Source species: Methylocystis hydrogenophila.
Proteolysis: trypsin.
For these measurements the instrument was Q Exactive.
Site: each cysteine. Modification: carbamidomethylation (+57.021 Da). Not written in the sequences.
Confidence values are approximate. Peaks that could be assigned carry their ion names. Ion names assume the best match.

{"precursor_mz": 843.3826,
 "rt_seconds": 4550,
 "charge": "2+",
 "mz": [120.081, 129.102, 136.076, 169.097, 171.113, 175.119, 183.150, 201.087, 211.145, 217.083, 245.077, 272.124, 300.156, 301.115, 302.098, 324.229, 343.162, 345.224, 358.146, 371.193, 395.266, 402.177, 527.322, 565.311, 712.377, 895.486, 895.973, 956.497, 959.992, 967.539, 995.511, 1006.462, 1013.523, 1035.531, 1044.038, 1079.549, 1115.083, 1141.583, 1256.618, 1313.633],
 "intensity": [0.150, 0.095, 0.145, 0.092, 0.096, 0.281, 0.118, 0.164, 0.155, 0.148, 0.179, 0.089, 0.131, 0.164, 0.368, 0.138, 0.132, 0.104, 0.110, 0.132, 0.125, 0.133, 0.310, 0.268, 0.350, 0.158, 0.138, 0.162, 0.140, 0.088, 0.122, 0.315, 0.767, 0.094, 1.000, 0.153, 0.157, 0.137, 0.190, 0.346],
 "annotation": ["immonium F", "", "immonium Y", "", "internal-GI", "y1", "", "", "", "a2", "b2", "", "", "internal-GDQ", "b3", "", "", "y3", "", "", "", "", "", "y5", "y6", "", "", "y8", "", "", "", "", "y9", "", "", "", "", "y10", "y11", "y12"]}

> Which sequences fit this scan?
DEGAGDQGIMFGYAVR (99%)

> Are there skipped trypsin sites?
None were missed.

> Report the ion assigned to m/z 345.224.
m/z 345.224: y3, the last 3 residues (AVR), charge 1+.

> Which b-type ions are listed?
b2 and b3.

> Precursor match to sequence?
Calc. m/z 843.3830, error -0.5 ppm.